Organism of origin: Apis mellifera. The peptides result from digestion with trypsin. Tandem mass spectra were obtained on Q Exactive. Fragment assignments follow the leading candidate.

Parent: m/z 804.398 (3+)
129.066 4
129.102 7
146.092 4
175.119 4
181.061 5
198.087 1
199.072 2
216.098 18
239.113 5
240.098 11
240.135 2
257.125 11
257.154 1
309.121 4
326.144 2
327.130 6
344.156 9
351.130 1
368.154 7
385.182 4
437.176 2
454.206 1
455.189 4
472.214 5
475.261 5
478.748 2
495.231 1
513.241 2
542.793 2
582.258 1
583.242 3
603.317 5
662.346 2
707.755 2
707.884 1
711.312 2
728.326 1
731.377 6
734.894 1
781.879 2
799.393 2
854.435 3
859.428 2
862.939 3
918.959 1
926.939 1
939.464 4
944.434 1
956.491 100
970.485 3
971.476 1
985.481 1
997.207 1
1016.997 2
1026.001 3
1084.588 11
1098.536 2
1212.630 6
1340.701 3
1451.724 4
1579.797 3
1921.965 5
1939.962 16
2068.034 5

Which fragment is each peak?
175.119: y1; 198.087: b2-H2O; 199.072: b2-NH3; 216.098: b2; 257.125: QQ internal; 326.144: b3-H2O; 327.130: b3-NH3; 344.156: b3; 385.182: QQQ internal; 454.206: b4-H2O; 455.189: b4-NH3; 472.214: b4; 475.261: y4; 478.748: y8 2+; 513.241: QQQQ internal; 542.793: y9 2+; 603.317: y5; 662.346: y11-NH3 2+; 731.377: y6; 734.894: y12 2+; 854.435: y14-NH3 2+; 859.428: y7; 862.939: y14 2+; 939.464: y8-NH3; 956.491: y8; 970.485: y16 2+; 1026.001: y17-NH3 2+; 1084.588: y9; 1098.536: y18 2+; 1212.630: y10; 1340.701: y11; 1451.724: y12-NH3; 1579.797: y13-NH3; 1921.965: y16-H2O; 1939.962: y16; 2068.034: y17

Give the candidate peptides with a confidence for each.
* SQQQSQQQQQQKPQQQSNVR (0.99)